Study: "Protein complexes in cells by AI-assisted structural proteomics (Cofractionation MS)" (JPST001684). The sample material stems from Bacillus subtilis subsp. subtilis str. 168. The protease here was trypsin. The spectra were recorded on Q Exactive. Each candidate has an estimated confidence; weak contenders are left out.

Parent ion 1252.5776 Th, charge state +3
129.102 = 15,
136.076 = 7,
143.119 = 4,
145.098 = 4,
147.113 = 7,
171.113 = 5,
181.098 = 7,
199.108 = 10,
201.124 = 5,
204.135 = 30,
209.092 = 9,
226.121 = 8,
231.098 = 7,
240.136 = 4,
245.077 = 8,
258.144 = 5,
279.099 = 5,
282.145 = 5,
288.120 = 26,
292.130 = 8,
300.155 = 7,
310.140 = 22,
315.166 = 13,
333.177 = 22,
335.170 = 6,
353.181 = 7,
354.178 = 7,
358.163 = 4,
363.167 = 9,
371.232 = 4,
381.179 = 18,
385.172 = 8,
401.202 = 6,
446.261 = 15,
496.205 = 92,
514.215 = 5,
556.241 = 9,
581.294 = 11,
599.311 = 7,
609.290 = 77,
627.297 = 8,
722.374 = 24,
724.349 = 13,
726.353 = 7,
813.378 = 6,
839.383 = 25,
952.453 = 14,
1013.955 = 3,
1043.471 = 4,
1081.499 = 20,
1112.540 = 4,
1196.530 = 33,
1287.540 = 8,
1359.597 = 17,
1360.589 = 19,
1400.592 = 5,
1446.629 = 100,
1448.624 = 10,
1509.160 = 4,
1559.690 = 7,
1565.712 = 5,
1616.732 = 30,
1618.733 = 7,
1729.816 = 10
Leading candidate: EPTADLLDEKPQQSDETELGISYDEIDDYLEGK 0.99
Intensity explained: 86%
Cleavages seen: 17 of 32
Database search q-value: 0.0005
From protein: NH(3)-dependent NAD(+) synthetase (nadE, P08164)
Protein positions: 207-239
Organism: Bacillus subtilis
Ions assigned: y1 = 147.113; y2 = 204.135; y3 = 333.177; y4 = 446.261; y6 = 724.349; y7 = 839.383; y8 = 952.453; y9 = 1081.499; y10 = 1196.530; y11 = 1359.597; y12 = 1446.629; y13 = 1559.690; y14 = 1616.732; y15 = 1729.816; b5 = 514.215; b6 = 627.297; b10 = 1112.540; b18^2 = 1013.955; y1-18 = 129.102; y3-18 = 315.166; b2-18 = 209.092; b3-18 = 310.140; b4-18 = 381.179; b5-18 = 496.205; b6-18 = 609.290; b7-18 = 722.374; a2 = 199.108; a3 = 300.155; int(LG-28) = 143.119; int(LG) = 171.113; int(IS) = 201.124; int(PQ) = 226.121; int(ET) = 231.098; int(EK-18) = 240.136; int(DE) = 245.077; int(EK) = 258.144; int(YD) = 279.099; int(TAD) = 288.120; int(PQQ) = 354.178; int(LDE) = 358.163; int(LGIS) = 371.232; int(PTAD) = 385.172; int(TADL) = 401.202; Imm-Y = 136.076; y11 M+1 = 1360.589